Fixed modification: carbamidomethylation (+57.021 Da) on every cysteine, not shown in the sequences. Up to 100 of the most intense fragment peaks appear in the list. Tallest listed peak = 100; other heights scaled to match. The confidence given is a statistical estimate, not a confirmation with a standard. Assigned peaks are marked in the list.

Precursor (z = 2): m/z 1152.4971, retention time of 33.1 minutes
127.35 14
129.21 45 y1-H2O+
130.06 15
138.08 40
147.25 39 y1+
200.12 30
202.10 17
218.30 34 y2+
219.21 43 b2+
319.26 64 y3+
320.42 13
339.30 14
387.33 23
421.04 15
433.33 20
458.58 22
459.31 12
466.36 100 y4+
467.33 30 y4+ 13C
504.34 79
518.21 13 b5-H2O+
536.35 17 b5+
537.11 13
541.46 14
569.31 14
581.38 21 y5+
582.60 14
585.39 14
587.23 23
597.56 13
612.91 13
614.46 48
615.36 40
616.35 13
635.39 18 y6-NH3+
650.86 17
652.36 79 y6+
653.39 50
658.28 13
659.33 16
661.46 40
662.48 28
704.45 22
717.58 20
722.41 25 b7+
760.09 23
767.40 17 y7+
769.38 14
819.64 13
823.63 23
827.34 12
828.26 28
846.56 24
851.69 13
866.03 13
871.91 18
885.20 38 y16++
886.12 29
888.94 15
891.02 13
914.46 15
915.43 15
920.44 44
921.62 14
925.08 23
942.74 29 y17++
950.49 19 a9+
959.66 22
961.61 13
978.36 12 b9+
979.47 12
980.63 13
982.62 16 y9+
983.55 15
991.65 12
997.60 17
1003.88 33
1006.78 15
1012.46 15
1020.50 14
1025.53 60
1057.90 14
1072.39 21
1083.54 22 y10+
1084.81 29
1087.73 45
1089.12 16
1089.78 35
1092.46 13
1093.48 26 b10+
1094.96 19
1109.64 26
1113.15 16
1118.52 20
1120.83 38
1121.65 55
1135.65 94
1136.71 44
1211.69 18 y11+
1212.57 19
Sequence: AM(ox)SDDDAKQDKTSQDADFTAK
Reliability: 99%
Other contenders: none found
Modifications: oxidation on M2
Molecular formula: C92H146N26O41S
Intensity explained: 28%
Cleavages seen: 15 of 20
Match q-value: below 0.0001
Observed mass: 2302.980 Da

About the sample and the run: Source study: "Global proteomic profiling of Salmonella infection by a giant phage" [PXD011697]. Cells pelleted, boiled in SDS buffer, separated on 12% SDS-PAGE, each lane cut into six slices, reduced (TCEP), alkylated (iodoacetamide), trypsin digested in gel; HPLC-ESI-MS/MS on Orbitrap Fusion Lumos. Sample conditions: organism: Salmonella enterica serovar Typhimurium; material: cells; medium: M9CA medium with glucose. Peptides were generated by digestion with trypsin. Measurements were performed with Orbitrap Fusion Lumos as the instrument. Low-resolution MS/MS; allow 0.5 m/z on fragment masses.